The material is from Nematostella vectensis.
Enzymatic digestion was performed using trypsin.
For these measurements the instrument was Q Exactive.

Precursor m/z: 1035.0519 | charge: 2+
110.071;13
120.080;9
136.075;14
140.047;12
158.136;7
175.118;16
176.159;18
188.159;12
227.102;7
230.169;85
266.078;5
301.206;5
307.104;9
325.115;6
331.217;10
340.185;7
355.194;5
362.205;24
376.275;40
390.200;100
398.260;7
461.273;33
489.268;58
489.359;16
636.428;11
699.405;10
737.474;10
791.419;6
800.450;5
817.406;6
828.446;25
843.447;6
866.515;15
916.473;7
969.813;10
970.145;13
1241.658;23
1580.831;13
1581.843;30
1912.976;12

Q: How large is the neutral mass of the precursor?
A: Take the m/z, subtract 1.00728, multiply what remains by 2, and you get 2068.089 Da.

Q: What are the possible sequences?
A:
#1 (+229.16)-C(+57.02)VPLEPYDETFLK(+229.16)	confident, 99%

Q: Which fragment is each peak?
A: y1 at 376.28; y2 at 489.36; y3 at 636.43; y4 at 737.47; y5 at 866.52; y8 at 1241.66; y11 at 1580.83; b1 at 390.20; b2 at 489.27; b4 at 699.41; b5 at 828.45; a1 at 362.21; a2 at 461.27; a5 at 800.45; internal-EP at 227.10; internal-PLE at 340.19; immonium F at 120.08; immonium Y at 136.08; cleaved tag at 230.17

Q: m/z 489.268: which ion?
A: m/z: 489.268 | Ion: b2 | Description: the first 2 residues (CV), charge 1+